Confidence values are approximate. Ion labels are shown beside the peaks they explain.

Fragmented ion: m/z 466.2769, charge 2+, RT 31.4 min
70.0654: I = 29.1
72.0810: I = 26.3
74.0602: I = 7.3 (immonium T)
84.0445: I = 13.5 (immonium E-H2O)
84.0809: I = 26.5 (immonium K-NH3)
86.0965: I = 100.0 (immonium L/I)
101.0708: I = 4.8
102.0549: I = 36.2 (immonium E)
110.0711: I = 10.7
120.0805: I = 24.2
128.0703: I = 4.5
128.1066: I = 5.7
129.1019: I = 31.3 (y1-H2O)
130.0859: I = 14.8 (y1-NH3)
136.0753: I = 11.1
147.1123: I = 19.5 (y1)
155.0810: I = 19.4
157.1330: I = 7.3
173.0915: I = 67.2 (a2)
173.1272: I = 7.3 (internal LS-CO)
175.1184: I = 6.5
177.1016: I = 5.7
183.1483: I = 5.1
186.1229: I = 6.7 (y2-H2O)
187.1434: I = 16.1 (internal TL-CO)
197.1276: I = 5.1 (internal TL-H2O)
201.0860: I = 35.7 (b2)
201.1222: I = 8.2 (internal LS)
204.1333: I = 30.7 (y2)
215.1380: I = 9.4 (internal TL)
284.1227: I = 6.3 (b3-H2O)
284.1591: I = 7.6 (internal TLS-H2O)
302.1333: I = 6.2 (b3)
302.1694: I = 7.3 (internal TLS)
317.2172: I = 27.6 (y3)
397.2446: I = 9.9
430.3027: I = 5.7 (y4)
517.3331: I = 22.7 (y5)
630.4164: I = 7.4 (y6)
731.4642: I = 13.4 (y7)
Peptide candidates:
- AETLSILGK	99%
Molecular formula: C41H74N10O14
Theoretical neutral mass: 930.5386 Da
Precursor mass error: +0.7 ppm
Bonds covered: 7 of 8
Protein match: Putative transcription factor SEF1 (SEF1, P34228)
Position in protein: 594-602
Organism: Saccharomyces cerevisiae
Order not fixed by the main ion series: A1-E2

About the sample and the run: Sample from Saccharomyces cerevisiae. Sample conditions: material: purified Dot1p protein (gel band). The digest was prepared with trypsin. The instrument was Q Exactive HF.